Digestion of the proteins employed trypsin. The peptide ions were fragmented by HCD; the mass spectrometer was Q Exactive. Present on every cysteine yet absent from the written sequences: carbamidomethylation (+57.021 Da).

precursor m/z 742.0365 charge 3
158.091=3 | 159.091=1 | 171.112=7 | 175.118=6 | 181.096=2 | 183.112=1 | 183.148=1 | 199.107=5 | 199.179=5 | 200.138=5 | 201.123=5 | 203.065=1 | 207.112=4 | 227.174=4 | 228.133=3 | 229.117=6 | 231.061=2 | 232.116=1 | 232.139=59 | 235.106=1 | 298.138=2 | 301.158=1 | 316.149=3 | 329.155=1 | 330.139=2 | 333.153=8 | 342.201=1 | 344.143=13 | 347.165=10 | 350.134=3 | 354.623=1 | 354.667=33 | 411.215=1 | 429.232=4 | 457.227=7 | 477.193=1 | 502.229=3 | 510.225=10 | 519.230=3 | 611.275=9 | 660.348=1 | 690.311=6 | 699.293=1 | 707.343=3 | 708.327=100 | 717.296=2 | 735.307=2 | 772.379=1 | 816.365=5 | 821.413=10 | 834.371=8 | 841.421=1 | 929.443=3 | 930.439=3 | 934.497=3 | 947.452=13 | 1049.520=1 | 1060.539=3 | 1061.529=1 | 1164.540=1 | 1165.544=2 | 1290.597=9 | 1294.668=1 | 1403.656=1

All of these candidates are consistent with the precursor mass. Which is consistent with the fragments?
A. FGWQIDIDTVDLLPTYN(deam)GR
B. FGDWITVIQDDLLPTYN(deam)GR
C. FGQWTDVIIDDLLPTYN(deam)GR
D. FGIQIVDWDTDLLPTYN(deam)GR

Select C (FGQWTDVIIDDLLPTYN(deam)GR). b and y ion matches: 13 for A, 14 for B, 19 for C and 12 for D.

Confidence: high, 99%
Peak assignments:
175.118: y1 +R
232.139: y2 +G
347.165: y3 +N(deam)
510.225: y4 +Y
611.275: y5 +T
708.327: y6 +P
354.667: y6++
821.413: y7 +L
411.215: y7++
934.497: y8 +L
1049.520: y9 +D
1164.540: y10 +D
333.153: b3 +FGQ
519.230: b4 +W
735.307: b6 +TD
834.371: b7 +V
947.452: b8 +I
1060.539: b9 +I
1290.597: b11 +DD
158.091: y1-NH3
329.155: y3-H2O
330.139: y3-NH3
690.311: y6-H2O
717.296: b6-H2O
816.365: b7-H2O
929.443: b8-H2O
930.439: b8-NH3
171.112: internal PT-CO
181.096: internal PT-H2O
199.107: internal PT
199.179: internal II-CO
201.123: internal ID-CO
203.065: internal DD-CO
227.174: internal II
229.117: internal ID
231.061: internal DD
298.138: internal TDV-H2O
316.149: internal TDV
342.201: internal IID
344.143: internal IDD
429.232: internal TDVI
457.227: internal IIDD
477.193: internal PTYN(deam)
502.229: internal WTDV
159.091: Imm-W
1165.544: y10 M+1